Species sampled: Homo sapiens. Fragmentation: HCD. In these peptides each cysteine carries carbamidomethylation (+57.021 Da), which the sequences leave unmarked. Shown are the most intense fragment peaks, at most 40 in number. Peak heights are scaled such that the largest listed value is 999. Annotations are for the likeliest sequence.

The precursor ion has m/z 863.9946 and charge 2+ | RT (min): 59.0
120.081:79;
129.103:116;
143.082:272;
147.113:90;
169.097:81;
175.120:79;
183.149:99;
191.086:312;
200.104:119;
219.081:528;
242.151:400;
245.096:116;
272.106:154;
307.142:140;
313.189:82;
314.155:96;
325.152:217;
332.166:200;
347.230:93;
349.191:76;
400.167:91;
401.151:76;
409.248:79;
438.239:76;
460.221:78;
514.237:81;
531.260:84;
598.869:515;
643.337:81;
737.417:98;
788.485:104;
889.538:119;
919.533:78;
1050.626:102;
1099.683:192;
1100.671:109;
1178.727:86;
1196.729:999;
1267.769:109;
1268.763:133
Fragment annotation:
y1-H2O 129.103
y1 147.113
internal-AP 169.097
a2 191.086
internal-QA 200.104
b2 219.081
internal-LQ 242.151
internal-LQA 313.189
b3-H2O 314.155
b3 332.166
y3 347.230
internal-PPLT 409.248
b4 460.221
b5-NH3 514.237
b5 531.260
y11++ 598.869
y7 788.485
y8 889.538
y10 1099.683
y11-H2O 1178.727
y11 1196.729
y12 1267.769
y12 isotope 1268.763
ID: SMLQAPPLTSLQLSLK (0.99)
Modified residues: none; Theoretical neutral mass: 1725.9699 Da; Matched intensity: 71%; Protein's organism: Homo sapiens; Precursor neutral mass: 1725.975 Da; Residues whose order the peaks leave open: S1-M2, P7-L8, S10-L13, S14-L15